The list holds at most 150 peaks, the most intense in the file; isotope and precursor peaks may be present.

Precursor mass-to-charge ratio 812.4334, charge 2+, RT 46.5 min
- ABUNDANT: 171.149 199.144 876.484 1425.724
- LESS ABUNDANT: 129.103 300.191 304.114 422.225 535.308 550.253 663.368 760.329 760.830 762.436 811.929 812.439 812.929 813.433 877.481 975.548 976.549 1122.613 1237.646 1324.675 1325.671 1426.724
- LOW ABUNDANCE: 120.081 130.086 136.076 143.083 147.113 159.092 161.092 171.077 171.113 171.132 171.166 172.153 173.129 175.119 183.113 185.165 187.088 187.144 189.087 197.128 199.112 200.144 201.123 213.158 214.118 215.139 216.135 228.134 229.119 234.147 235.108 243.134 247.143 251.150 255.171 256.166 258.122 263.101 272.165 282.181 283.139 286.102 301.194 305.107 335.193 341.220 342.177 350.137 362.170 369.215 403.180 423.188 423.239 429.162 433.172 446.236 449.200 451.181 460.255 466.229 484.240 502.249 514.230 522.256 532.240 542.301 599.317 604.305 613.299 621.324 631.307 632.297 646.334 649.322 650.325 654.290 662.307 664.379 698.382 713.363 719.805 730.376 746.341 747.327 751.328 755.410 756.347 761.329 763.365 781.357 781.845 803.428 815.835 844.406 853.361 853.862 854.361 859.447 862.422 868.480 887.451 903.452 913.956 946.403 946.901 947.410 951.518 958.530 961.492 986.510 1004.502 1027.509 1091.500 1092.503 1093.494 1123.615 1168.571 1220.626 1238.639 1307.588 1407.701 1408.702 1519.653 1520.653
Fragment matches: y1 +K (147.113); y2 +S (234.147); y3 +T (335.193); y4 +S (422.225); y5 +I (535.308); y6 +Q (663.368); y7 +V (762.436); y8 +N (876.484); y9 +V (975.548); y10 +F (1122.613); y11 +D (1237.646); y12 +S (1324.675); y13 +T (1425.724); y13²⁺ (713.363); b2 +VV (199.144); b3 +T (300.191); b5 +SD (502.249); b6 +F (649.322); b8 +VN (862.422); b9 +V (961.492); y1-H2O (129.103); y1-NH3 (130.086); y2-H2O (216.135); y6-NH3 (646.334); y8-NH3 (859.447); y9-NH3 (958.530); y11-NH3 (1220.626); y13-H2O (1407.701); y13-NH3 (1408.702); b3-H2O (282.181); b4-H2O (369.215); b5-H2O (484.240); b6-H2O (631.307); b7-H2O (730.376); a2 (171.149); a6 (621.324); p-H2O²⁺ (803.428); p²⁺ (812.439); int(TS-CO) (161.092); int(TS-H2O) (171.077); int(VT-CO) (173.129); int(VT-H2O) (183.113); int(TS) (189.087); int(VT) (201.123); int(VN) (214.118); int(VQ) (228.134); int(DF-CO) (235.108); int(FV) (247.143); int(DF) (263.101); int(TSD-H2O) (286.102); int(TSD) (304.114); int(VQI) (341.220); int(NVQ) (342.177); int(SDF) (350.137); int(DFV) (362.170); int(VTSD) (403.180); int(SDFV) (449.200); int(TSDF) (451.181); int(FVNV) (460.255); Imm-F (120.081); a2 iso1 (172.153); b3 iso1 (301.194); b6 iso1 (650.325); y8 iso1 (877.481); y9 iso1 (976.549); y10 iso1 (1123.615); y11 iso1 (1238.639); y12 iso1 (1325.671); y13 iso1 (1426.724)
Candidates: {"VVTSDFVNVQISTSK": "99%"}
PTMs: none
Molecular formula: C71H118N18O25
Calculated mass: 1622.8516 Da
Explained intensity: 71%
Protein match: CAP-Gly domain-containing protein (PSYICH_LOCUS4911, A0A9P0CQ96)
Measured neutral mass: 1622.852 Da
Order taken from the database: none

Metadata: Biological source: Psylliodes chrysocephalus. Sample details: material: whole body, adult females (pool of 4). Digest: trypsin. Acquisition: HCD on Q Exactive.